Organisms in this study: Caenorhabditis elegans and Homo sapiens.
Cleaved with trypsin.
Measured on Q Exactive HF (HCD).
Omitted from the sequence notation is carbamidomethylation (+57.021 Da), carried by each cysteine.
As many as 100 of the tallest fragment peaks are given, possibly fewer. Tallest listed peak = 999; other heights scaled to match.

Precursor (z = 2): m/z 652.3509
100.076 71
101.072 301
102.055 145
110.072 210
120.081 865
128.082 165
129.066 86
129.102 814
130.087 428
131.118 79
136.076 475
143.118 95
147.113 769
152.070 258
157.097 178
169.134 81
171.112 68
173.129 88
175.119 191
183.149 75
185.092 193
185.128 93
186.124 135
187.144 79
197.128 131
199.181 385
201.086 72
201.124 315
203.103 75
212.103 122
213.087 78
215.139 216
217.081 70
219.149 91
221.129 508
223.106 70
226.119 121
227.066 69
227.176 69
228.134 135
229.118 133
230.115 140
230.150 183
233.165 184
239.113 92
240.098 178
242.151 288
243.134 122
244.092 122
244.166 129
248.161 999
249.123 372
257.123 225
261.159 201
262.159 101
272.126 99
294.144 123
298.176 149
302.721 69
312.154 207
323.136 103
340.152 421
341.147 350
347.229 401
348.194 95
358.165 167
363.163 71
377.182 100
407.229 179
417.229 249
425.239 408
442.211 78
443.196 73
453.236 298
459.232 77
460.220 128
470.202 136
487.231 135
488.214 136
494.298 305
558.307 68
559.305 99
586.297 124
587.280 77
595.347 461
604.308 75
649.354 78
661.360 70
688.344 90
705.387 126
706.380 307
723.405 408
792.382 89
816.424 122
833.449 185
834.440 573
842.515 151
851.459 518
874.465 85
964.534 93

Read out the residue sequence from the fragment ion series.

The precursor ion (m/z 652.3509, charge 2+) has a neutral mass of 1302.687 Da.

y series (read from the C-terminus; start 19.018, water plus a proton):
y1 147.113: +128.095 = K
y2 248.161: +101.048 = T
y3 347.229: +99.068 = V
y4 494.298: +147.069 = F
y5 595.347: +101.049 = T
y6 723.405: +128.058 = Q
y7 851.459: +128.054 = Q
Last y -> MH+ (whole peptide): 452.24 = residues left unassigned

Here is the b series, read from the N-terminus and starting from a proton (1.007):
b(n) 227.066: +226.059 = residues left unassigned
b(n) 340.152: +113.086 = L/I
b(n) 453.236: +113.084 = L/I

What the steps support is <226.059>LLQQTFVTK; they leave the rest open. Mass does not tell L from I, so L stands for either.

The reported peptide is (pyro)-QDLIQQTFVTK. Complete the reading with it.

(pyro)-QD accounts for the 226.059 gap (calc. 226.059).
Total: 1302.682 Da calculated, 1302.687 Da from the precursor.

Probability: 0.99
Marked peaks:
* 147.113 = y1
* 248.161 = y2
* 347.229 = y3
* 494.298 = y4
* 595.347 = y5
* 298.176 = y5^2
* 723.405 = y6
* 851.459 = y7
* 227.066 = b2
* 340.152 = b3
* 453.236 = b4
* 129.102 = y1-18
* 130.087 = y1-17
* 230.150 = y2-18
* 705.387 = y6-18
* 706.380 = y6-17
* 833.449 = y7-18
* 834.440 = y7-17
* 417.229 = y7-18^2
* 792.382 = b7-18
* 312.154 = a3
* 425.239 = a4
* 348.194 = int. TFV
* 377.182 = int. QTF
* 101.072 = immonium Q
* 120.081 = immonium F